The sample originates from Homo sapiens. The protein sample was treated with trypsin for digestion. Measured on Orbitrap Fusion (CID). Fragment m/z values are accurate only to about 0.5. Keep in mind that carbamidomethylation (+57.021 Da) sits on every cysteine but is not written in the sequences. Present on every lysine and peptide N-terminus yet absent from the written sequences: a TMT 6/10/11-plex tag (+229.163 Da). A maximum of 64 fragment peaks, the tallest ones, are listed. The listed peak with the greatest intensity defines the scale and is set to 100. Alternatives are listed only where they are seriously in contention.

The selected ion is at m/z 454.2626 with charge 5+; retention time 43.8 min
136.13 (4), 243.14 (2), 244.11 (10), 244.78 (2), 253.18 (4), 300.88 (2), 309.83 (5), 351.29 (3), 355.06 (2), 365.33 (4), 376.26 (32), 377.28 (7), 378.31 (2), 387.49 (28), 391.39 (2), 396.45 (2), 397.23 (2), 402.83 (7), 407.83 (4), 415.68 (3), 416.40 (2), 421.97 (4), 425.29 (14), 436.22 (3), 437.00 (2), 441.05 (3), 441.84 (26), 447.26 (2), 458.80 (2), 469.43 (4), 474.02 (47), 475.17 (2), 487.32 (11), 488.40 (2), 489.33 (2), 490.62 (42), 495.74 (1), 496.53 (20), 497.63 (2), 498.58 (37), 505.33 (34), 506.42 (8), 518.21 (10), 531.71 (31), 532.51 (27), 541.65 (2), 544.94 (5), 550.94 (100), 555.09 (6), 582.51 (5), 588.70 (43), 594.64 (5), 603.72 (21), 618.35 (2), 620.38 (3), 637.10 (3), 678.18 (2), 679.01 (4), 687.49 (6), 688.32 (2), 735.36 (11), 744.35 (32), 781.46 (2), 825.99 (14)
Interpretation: HSQFIGYPITLYLEK [tentative]; HSQFLGYPITLYLEK [tentative]
The I/L forms fit the peaks equally well.
Precursor neutral mass: 2266.277 Da
Labelled peaks (best match): 376.26 -> y1, 505.33 -> y2, 253.18 -> y2^2+, 618.35 -> y3, 309.83 -> y3^2+, 391.39 -> y4^2+, 498.58 -> y6^2+, 555.09 -> y7^2+, 603.72 -> y8^2+, 582.51 -> b3, 365.33 -> b4^2+, 421.97 -> b5^2+, 531.71 -> b7^2+, 637.10 -> b9^2+, 687.49 -> b10^2+, 744.35 -> b11^2+, 487.32 -> y2-H2O, 436.22 -> b2-H2O, 735.36 -> b11-NH3^2+ or b11-H2O^2+, 136.13 -> imm. Y, 377.28 -> y1 iso1, 488.40 -> y2-H2O iso1, 506.42 -> y2 iso1